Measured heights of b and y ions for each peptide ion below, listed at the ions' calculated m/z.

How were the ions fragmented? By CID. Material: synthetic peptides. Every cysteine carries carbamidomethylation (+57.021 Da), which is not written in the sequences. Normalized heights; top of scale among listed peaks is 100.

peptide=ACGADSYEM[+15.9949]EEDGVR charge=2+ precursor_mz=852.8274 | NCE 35
274.187(2) (y2)
289.096(11) (b3)
331.209(36) (y3)
360.134(9) (b4)
426.182(1) (y7^2)
446.236(26) (y4)
475.161(23) (b5)
490.703(1) (y8^2)
562.193(6) (b6)
572.235(1) (y9^2)
575.278(30) (y5)
615.751(2) (y10^2)
673.264(3) (y11^2)
704.321(34) (y6)
725.256(17) (b7)
737.294(23) (y13^2)
817.309(23) (y14^2)
851.356(1) (y7)
854.299(1) (b8)
980.399(100) (y8)
1001.334(10) (b9)
1130.376(11) (b10)
1143.462(67) (y9)
1230.494(88) (y10)
1259.419(13) (b11)
1345.521(60) (y11)
1374.446(21) (b12)
1416.558(11) (y12)
1431.468(3) (b13)
1473.580(45) (y13)
1530.536(18) (b14)

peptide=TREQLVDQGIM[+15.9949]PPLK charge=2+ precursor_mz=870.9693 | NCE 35
258.156(1) (b2)
260.197(1) (y2)
357.250(7) (y3)
386.225(1) (y7^2)
387.199(2) (b3)
450.255(1) (y8^2)
454.302(40) (y4)
514.262(1) (b9^2)
515.257(2) (b4)
557.302(1) (y10^2)
601.338(10) (y5)
628.341(6) (b5)
644.322(1) (b11^2)
677.874(2) (y12^2)
714.422(3) (y6)
727.410(17) (b6)
741.375(7) (b13^2)
742.395(5) (y13^2)
771.443(6) (y7)
797.917(4) (b14^2)
842.437(100) (b7)
899.502(30) (y8)
970.495(7) (b8)
1014.529(14) (y9)
1027.517(3) (b9)
1113.597(6) (y10)
1140.601(19) (b10)
1226.681(2) (y11)
1287.636(55) (b11)
1354.740(1) (y12)
1384.689(1) (b12)
1483.782(3) (y13)
1594.826(2) (b14)

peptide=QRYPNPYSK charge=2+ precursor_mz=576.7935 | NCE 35
234.145(45) (y2)
273.145(1) (b4^2)
285.167(11) (b2)
330.167(10) (b5^2)
353.182(1) (y6^2)
378.693(25) (b6^2)
397.208(7) (y3)
448.230(13) (b3)
460.225(22) (b7^2)
494.261(80) (y4)
503.741(60) (b8^2)
512.764(31) (y8^2)
545.283(34) (b4)
608.304(5) (y5)
659.326(100) (b5)
705.357(21) (y6)
756.379(4) (b6)
868.420(23) (y7)
919.442(70) (b7)
1006.474(39) (b8)
1024.521(12) (y8)